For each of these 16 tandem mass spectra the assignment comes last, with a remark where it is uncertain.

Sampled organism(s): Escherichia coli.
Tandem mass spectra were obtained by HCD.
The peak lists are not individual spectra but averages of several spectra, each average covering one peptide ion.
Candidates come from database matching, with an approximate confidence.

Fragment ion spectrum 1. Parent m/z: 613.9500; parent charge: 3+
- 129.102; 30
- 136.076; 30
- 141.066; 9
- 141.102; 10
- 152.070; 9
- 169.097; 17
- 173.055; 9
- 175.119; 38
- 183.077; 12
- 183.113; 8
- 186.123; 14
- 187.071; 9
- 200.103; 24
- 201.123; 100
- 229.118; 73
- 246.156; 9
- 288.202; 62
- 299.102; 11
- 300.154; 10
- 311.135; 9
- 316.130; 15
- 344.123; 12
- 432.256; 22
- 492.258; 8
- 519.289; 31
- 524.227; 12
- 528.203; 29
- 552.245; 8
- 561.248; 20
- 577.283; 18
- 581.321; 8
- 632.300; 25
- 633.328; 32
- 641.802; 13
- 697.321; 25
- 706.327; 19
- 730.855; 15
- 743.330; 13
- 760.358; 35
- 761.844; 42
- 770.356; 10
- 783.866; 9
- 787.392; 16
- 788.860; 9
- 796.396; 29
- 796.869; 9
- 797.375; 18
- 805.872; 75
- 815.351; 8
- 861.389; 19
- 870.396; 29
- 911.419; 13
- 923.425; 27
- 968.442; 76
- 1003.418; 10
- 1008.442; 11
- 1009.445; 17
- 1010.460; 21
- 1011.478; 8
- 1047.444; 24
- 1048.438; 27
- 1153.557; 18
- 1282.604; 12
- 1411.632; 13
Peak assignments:
  175.119 y1
  432.256 y4
  519.289 y5
  633.328 y6
  796.396 y7
  911.419 y8
  968.442 y9
  229.118 b2
  300.154 b3
  761.844 y13-H2O²⁺
  201.123 a2
  136.076 Imm-Y
Interpretation: VEAQEEK(cm)GDYNSGTVR (confident, 99%)
Organism: Escherichia coli

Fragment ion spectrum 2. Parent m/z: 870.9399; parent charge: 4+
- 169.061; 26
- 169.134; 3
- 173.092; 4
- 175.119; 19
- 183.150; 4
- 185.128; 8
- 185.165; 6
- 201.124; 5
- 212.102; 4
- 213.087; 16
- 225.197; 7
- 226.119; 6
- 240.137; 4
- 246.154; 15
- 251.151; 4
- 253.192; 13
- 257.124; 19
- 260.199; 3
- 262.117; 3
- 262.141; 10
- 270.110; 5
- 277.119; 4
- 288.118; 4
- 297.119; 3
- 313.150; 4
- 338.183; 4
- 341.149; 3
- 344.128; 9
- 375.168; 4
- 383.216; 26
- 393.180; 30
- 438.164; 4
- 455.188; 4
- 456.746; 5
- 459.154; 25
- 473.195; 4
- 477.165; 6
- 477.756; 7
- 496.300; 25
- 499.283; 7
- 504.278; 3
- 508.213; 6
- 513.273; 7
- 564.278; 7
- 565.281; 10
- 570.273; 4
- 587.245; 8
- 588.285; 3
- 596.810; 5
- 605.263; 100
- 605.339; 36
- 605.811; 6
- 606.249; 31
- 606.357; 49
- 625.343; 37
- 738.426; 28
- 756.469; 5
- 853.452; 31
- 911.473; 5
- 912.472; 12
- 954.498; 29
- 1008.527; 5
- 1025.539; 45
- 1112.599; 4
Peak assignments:
  175.119 y1
  246.154 y2
  383.216 y3
  496.300 y4
  625.343 y5
  738.426 y6
  853.452 y7
  954.498 y8
  477.756 y8²⁺
  1025.539 y9
  513.273 y9²⁺
  605.811 y11²⁺
  240.137 y4-NH3²⁺
  596.810 y11-H2O²⁺
  257.124 int. GQA
  270.110 int. ATD-H2O
  288.118 int. ATD
Interpretation: RFC(cam)LPNSRVM(ox)IHQPLGGYQGQATDIEIHAR (fairly confident, 85%)
Organism: Escherichia coli

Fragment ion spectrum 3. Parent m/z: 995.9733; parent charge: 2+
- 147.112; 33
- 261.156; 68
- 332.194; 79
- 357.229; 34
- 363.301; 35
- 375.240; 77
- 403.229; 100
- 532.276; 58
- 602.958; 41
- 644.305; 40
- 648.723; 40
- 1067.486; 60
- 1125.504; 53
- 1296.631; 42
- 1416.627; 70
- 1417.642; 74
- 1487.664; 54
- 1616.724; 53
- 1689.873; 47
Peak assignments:
  147.112 y1
  261.156 y2
  332.194 y3
  403.229 y4
  532.276 y5
  1125.504 y10
  1416.627 y12
  1487.664 y13
  1616.724 y14
  375.240 b3
  1296.631 b11
  357.229 b3-H2O
  1417.642 y12 M+1
Interpretation: KFVQ(deam)AYQSDEVYEAANK (fairly confident, 90%) or KFVQAYQ(deam)SDEVYEAANK (doubtful, 10%)
Organism: Escherichia coli

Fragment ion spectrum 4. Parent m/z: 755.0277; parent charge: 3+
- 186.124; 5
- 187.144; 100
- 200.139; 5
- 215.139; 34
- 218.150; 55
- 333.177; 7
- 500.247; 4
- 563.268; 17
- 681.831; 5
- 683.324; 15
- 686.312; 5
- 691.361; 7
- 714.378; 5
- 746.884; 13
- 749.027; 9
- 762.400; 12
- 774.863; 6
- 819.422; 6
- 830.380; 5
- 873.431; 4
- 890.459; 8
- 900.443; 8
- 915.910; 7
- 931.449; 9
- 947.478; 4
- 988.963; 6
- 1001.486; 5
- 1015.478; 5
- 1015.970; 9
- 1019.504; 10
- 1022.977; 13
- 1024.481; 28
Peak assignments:
  218.150 y2
  333.177 y3
  563.268 y5
  691.361 y6
  762.400 y7
  890.459 y8
  1019.504 y9
  681.831 y12²⁺
  774.863 y14²⁺
  215.139 b2
  200.139 y2-H2O
  873.431 y8-NH3
  1001.486 y9-H2O
  830.380 y15-NH3²⁺
  1015.970 y18-H2O²⁺
  187.144 a2
  749.027 precursor-H2O³⁺
Interpretation: TIADK(cm)QADTNQEQAKTEDAK (confident, 99%)
Organism: Escherichia coli

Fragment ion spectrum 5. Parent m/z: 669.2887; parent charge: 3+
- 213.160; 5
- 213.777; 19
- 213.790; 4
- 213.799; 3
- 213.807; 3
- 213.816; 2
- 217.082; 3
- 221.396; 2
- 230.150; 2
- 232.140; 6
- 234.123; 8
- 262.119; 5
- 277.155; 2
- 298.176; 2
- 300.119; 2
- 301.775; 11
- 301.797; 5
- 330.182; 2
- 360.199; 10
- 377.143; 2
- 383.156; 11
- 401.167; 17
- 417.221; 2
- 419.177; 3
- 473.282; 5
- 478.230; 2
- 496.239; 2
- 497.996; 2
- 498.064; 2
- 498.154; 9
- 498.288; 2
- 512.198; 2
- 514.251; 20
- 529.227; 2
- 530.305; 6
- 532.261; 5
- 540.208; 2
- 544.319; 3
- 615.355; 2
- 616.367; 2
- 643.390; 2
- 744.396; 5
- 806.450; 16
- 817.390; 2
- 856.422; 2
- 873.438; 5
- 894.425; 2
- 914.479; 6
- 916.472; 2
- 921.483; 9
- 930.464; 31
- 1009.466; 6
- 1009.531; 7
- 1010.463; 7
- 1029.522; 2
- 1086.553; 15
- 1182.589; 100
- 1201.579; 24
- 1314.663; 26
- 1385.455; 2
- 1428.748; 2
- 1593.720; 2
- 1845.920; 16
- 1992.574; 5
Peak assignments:
  232.140 y2
  360.199 y3
  473.282 y4
  544.319 y5
  615.355 y6
  744.396 y7
  873.438 y8
  930.464 y9
  1029.522 y10
  1086.553 y11
  1201.579 y12
  1314.663 y13
  217.082 b2
  856.422 y8-NH3
  300.119 b3-H3PO4
  401.167 int. EEAA
  616.367 y6 M+1
Interpretation: DTT(ph)T(ph)IIDGVGEEAAIQGR (leaning, 80%) or DT(ph)TT(ph)IIDGVGEEAAIQGR (doubtful, 15%)
Organism: Escherichia coli

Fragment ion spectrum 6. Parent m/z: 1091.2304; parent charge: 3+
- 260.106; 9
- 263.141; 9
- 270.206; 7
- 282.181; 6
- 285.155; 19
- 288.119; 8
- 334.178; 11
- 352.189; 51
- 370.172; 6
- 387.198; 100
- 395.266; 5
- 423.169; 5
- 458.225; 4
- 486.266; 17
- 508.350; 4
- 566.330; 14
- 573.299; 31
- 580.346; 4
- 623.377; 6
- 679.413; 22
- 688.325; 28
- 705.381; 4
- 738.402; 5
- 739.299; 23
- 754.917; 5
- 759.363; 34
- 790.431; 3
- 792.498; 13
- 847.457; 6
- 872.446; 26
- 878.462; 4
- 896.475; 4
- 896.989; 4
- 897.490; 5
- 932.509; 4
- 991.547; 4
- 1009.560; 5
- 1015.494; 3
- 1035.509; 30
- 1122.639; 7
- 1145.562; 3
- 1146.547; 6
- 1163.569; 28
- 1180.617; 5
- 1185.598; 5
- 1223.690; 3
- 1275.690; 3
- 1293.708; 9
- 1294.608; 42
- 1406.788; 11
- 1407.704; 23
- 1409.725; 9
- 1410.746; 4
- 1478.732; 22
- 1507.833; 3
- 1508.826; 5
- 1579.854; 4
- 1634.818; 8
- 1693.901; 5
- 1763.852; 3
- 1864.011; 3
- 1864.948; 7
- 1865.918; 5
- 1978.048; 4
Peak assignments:
  387.198 y3
  486.266 y4
  573.299 y5
  688.325 y6
  759.363 y7
  872.446 y8
  1035.509 y9
  1163.569 y10
  1294.608 y11
  1407.704 y12
  1478.732 y13
  1634.818 y15
  1763.852 y16
  1409.725 y26²⁺
  1508.826 b14
  370.172 y3-NH3
  1145.562 y10-H2O
  1146.547 y10-NH3
  260.106 int. MQ
  282.181 int. PAL
  288.119 int. TEG
  395.266 int. PALL
  423.169 int. MQY
  508.350 int. PALLL
  623.377 int. PALLLD
Interpretation: (cm)-QVPALLLDDGTLLTEGVAIMQYLADSVPDR (fairly confident, 90%)
Organism: Escherichia coli

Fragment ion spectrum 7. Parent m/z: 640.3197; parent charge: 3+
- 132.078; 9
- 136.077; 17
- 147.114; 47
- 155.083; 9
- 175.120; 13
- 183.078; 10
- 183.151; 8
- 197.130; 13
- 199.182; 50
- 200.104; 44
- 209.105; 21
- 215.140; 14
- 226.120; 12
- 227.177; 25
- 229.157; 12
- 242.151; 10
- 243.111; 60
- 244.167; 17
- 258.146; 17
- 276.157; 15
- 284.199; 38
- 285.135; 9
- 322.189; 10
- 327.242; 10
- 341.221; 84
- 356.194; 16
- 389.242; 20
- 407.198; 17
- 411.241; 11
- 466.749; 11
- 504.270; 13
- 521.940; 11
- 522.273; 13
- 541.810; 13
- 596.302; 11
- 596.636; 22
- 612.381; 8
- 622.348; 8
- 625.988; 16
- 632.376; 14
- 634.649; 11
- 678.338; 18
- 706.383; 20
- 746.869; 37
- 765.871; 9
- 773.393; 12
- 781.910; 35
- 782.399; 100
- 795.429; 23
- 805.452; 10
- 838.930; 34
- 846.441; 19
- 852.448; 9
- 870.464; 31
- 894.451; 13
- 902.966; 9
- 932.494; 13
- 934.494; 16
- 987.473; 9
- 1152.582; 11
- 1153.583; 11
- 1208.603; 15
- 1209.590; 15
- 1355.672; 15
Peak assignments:
  147.114 y1
  276.157 y2
  389.242 y3
  504.270 y4
  795.429 y6
  932.494 y7
  466.749 y7²⁺
  1208.603 y9
  1355.672 y10
  678.338 y10²⁺
  746.869 y11²⁺
  838.930 y13²⁺
  902.966 y14²⁺
  243.111 b2
  356.194 b3
  987.473 b8
  765.871 b12²⁺
  258.146 y2-H2O
  894.451 y14-NH3²⁺
  634.649 precursor-NH3³⁺
  209.105 int. AH
  242.151 int. QI
  285.135 int. HF
  322.189 int. IAH
  407.198 int. YKD
  136.077 Imm-Y
  1209.590 y9 M+1
Interpretation: (carb)-AQIAHFFEHYKDLEK (confident, 99%)
Organism: Escherichia coli

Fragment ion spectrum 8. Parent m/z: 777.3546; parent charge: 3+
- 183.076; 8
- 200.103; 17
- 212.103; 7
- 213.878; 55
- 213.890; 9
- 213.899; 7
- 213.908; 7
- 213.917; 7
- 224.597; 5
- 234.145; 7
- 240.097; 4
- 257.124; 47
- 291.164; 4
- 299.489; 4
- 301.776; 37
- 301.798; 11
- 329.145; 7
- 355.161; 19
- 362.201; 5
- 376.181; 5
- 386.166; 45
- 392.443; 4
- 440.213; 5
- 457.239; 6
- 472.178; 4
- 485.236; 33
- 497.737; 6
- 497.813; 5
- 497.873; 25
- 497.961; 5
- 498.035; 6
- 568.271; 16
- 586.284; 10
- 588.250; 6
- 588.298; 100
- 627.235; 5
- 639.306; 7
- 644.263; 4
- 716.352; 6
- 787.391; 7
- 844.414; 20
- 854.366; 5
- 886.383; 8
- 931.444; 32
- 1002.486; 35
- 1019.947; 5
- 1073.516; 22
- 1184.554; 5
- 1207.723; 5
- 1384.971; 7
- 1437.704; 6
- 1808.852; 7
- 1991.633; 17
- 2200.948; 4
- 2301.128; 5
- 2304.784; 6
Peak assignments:
  234.145 y2
  362.201 y3
  588.298 y5
  716.352 y6
  787.391 y7
  844.414 y8
  931.444 y9
  1002.486 y10
  1073.516 y11
  1184.554 y12-NH3
  240.097 b2-H2O
  257.124 int. GAQ
  355.161 int. QPE
  472.178 int. DNNQ
Interpretation: (cm)-AQEVTADNNQQAASGAQPEQSK (fairly confident, 90%)
Organism: Escherichia coli

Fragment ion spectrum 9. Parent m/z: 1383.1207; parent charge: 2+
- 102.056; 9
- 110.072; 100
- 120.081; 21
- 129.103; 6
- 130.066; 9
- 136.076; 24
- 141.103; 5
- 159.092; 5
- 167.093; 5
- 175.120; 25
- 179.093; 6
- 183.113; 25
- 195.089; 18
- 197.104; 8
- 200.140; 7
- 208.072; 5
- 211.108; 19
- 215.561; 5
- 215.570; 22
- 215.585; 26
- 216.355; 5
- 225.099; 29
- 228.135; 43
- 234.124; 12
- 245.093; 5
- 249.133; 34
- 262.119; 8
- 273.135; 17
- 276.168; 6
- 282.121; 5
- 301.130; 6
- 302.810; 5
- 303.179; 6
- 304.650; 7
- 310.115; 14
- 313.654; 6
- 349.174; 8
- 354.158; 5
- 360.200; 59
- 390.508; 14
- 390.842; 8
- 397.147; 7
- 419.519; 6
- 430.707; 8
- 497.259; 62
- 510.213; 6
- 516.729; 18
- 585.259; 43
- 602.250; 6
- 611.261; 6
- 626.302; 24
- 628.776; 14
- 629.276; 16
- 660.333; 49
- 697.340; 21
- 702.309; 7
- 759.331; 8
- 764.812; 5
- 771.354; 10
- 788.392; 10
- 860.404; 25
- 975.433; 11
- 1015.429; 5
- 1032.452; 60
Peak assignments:
  175.120 y1
  303.179 y2
  360.200 y3
  497.259 y4
  626.302 y5
  697.340 y6
  860.404 y7
  975.433 y8
  1032.452 y9
  702.309 y12²⁺
  759.331 y13²⁺
  1015.429 y9-NH3
  167.093 int. HG-CO
  195.089 int. HG
  197.104 int. SH-CO
  200.140 int. LN-CO
  225.099 int. SH
  228.135 int. LN
  234.124 int. NF-CO
  262.119 int. NF
  282.121 int. SHG
  310.115 int. HGD
  397.147 int. SHGD
  102.056 Imm-E
  110.072 Imm-H
  120.081 Imm-F
  136.076 Imm-Y
Interpretation: M(ox)LDAGMNVMRLNFSHGDYAEHGQR (tentative, 45%) or MLDAGMNVM(ox)RLNFSHGDYAEHGQR (doubtful, 25%) or MLDAGM(ox)NVMRLNFSHGDYAEHGQR (doubtful, 15%)
Organism: Escherichia coli

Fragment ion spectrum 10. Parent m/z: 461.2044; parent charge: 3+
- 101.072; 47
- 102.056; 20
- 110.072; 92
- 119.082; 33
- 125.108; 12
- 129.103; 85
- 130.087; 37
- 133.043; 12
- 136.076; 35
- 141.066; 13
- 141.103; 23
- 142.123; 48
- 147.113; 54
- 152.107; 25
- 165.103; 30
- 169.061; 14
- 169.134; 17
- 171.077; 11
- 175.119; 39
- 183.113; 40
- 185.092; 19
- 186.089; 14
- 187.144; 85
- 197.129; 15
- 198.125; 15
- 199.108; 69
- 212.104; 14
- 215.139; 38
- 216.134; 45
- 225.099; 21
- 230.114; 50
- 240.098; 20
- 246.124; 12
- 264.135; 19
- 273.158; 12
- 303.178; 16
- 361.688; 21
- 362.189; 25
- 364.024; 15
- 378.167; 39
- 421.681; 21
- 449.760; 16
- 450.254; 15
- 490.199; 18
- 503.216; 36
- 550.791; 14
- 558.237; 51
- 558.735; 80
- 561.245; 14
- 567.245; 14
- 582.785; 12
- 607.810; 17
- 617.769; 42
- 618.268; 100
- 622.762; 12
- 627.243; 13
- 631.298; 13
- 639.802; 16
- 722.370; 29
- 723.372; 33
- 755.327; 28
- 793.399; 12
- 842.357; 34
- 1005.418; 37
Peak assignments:
  147.113 y1
  215.139 b2
  618.268 b12²⁺
  129.103 y1-H2O
  130.087 y1-NH3
  197.129 b2-H2O
  558.237 b11-NH3²⁺
  187.144 a2
  186.089 int. GAG
  101.072 Imm-Q
  110.072 Imm-H
  133.043 Imm-C(cam)
  136.076 Imm-Y
Interpretation: LTQYSHGAGC(cam)GCK (tentative, 60%)

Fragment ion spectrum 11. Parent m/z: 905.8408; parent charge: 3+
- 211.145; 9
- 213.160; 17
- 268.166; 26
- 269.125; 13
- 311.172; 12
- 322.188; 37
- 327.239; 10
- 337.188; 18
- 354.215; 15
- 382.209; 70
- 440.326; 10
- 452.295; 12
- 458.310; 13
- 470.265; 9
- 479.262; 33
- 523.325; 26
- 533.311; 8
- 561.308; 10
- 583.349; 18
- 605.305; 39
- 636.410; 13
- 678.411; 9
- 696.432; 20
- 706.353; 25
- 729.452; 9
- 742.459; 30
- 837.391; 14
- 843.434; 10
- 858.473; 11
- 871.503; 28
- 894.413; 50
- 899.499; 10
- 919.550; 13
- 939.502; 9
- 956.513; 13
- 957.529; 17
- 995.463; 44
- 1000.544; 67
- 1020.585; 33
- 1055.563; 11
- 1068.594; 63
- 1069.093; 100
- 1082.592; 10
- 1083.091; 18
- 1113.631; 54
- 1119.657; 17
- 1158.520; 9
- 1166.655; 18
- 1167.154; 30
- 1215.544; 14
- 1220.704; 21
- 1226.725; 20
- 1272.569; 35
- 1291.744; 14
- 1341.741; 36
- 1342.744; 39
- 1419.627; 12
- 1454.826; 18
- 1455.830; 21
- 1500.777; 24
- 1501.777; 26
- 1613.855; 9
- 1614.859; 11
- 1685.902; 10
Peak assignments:
  729.452 y7
  1500.777 y14
  1613.855 y15
  899.499 y17²⁺
  1068.594 y20²⁺
  1166.655 y22²⁺
  1455.830 b15-NH3
  1069.093 y20²⁺ M+1
  1167.154 y22²⁺ M+1
  1501.777 y14 M+1
  1614.859 y15 M+1
Interpretation: LGAN(me2)PVPLQLAIGAEEHFTGVVDLVK (tentative, 60%)

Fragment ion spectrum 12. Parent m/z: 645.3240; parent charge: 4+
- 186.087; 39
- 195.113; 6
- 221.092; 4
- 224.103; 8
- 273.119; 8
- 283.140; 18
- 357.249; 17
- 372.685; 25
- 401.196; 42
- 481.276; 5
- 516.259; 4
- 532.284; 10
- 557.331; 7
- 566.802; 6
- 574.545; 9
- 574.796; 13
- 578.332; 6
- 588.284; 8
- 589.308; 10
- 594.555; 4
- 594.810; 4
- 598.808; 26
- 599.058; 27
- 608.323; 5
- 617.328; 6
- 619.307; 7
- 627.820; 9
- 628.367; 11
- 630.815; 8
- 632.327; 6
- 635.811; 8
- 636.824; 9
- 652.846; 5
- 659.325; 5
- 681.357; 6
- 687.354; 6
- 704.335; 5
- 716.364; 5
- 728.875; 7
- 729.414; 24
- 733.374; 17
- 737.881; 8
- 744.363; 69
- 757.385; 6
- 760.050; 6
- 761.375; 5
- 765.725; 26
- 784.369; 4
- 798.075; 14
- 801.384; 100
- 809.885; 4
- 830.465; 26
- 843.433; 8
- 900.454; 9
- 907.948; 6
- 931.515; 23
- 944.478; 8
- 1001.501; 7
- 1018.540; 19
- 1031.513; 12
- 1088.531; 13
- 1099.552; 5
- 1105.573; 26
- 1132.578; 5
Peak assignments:
  532.284 y4
  744.363 y6
  372.685 y6²⁺
  843.433 y7
  944.478 y8
  1031.513 y9
  516.259 y9²⁺
  630.815 y11²⁺
  809.885 y14²⁺
  907.948 y16²⁺
  574.796 y20⁴⁺
  599.058 y21⁴⁺
  186.087 b2
  283.140 b3
  273.119 y2-NH3
Interpretation: NAPPPTK(cm)PVETQTQSTVPDKNDR (fairly confident, 90%)
Organism: Escherichia coli

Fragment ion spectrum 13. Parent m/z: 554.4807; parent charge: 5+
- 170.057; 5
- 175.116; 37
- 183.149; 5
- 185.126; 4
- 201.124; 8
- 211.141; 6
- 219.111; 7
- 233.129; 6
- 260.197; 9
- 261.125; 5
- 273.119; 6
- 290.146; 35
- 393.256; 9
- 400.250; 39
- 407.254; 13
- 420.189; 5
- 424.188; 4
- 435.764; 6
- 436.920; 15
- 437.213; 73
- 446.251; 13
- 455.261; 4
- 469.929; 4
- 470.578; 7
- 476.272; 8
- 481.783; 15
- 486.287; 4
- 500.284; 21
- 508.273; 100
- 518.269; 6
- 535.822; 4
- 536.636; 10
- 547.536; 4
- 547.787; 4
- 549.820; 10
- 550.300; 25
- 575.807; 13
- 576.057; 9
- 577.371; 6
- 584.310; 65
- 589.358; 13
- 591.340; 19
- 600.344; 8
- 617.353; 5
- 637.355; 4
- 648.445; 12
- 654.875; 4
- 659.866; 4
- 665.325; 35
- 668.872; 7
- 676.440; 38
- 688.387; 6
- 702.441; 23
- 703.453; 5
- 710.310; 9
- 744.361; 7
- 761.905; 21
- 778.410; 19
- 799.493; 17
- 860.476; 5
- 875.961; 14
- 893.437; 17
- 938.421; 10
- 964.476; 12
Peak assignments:
  175.116 y1
  290.146 y2
  437.213 y3
  219.111 y3²⁺
  550.300 y4
  665.325 y5
  778.410 y6
  893.437 y7
  964.476 y8
  744.361 y13²⁺
  518.269 b4
  273.119 y2-NH3
  420.189 y3-NH3
Interpretation: M(ox)EKIGM(ox)PLLVHGEVTHADIDIFDR (fairly confident, 85%)
Organism: Escherichia coli

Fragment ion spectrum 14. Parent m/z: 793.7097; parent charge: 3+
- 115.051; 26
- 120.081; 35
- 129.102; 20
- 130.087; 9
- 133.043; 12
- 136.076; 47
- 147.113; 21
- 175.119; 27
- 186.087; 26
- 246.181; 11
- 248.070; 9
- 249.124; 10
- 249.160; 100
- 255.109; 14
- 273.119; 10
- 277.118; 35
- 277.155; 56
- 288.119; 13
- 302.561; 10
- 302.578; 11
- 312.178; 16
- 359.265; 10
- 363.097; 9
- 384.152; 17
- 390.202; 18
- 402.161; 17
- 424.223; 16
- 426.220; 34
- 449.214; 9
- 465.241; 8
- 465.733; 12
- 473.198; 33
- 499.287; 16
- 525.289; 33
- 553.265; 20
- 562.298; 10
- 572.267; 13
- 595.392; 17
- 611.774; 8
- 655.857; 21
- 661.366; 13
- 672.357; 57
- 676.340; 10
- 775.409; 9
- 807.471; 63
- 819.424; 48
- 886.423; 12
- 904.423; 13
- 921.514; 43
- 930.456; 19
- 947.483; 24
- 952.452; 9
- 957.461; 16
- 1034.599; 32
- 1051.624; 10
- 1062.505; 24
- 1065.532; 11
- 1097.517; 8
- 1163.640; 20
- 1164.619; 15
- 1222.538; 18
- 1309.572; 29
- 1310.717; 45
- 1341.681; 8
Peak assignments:
  175.119 y1
  312.178 y2
  426.220 y3
  525.289 y4
  672.357 y5
  819.424 y6
  947.483 y7
  1062.505 y8
  1222.538 y9
  611.774 y9²⁺
  1309.572 y10
  904.423 y15²⁺
  1097.517 y19²⁺
  115.051 b1
  186.087 b2
  273.119 b3
  402.161 b4
  473.198 b5
  572.267 b6
  886.423 b9
  957.461 b10
  930.456 y7-NH3
  465.733 y7-NH3²⁺
  255.109 b3-H2O
  384.152 b4-H2O
  248.070 int. SC(cam)
  288.119 int. ASE
  363.097 int. SC(cam)D
  120.081 Imm-F
  133.043 Imm-C(cam)
Interpretation: (carb)-AASEAVKDAALSC(cam)DQFFVNHR (confident, 99%)
Organism: Escherichia coli

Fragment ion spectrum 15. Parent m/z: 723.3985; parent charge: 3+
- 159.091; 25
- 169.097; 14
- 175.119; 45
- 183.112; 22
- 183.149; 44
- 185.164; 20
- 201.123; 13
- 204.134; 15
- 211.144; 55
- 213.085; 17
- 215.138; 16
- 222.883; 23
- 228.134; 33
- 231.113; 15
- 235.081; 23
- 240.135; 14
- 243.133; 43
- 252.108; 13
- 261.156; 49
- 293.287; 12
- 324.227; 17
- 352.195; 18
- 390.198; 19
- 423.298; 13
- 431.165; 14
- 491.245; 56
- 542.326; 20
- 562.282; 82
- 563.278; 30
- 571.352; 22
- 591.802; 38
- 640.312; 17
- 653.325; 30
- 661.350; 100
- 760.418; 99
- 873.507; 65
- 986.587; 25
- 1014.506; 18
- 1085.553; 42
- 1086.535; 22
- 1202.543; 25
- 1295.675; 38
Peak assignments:
  204.134 y2
  261.156 y3
  390.198 y4
  491.245 y5
  562.282 y6
  661.350 y7
  760.418 y8
  873.507 y9
  986.587 y10
  542.326 y11²⁺
  228.134 b3
  1014.506 b10
  1085.553 b11
  591.802 b12²⁺
  1295.675 b13
  169.097 int. AP
  183.149 int. PL-CO
  211.144 int. PL
  324.227 int. PLI
  423.298 int. PLIV
  563.278 y6 M+1
Interpretation: GAVETAEKLDAPLIVVATQ(deam)GGK (confident, 99%)
Organism: Escherichia coli

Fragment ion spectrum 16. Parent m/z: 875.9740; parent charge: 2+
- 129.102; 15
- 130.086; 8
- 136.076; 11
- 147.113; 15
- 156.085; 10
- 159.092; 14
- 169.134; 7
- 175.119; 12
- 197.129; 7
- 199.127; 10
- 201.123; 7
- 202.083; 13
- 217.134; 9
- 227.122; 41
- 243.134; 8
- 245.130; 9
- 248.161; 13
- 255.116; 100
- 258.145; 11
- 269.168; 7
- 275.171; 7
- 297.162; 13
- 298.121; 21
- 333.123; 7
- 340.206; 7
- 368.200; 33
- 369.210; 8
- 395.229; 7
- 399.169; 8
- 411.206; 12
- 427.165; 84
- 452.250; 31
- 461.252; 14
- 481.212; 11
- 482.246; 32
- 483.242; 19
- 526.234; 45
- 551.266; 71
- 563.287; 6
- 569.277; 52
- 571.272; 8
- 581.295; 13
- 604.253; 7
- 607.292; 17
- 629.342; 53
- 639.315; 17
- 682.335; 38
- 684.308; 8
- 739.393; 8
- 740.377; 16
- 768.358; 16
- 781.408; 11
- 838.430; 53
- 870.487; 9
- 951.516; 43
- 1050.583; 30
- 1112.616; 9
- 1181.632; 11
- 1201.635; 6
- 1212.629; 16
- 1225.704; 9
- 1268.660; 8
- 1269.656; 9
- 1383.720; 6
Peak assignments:
  147.113 y1
  248.161 y2
  395.229 y3
  452.250 y4
  581.295 y5
  682.335 y6
  781.408 y7
  838.430 y8
  951.516 y9
  1050.583 y10
  1181.632 y11
  1268.660 y12
  129.102 y1-H2O
  130.086 y1-NH3
  563.287 y5-H2O
  411.206 y8-NH3²⁺
  739.393 y14-H2O²⁺
  258.145 int. GVT
  333.123 int. NSM
  1269.656 y12 M+1
Interpretation: (pam)-ALLNSMVIGVTEGFTK (confident, 99%)
Organism: Escherichia coli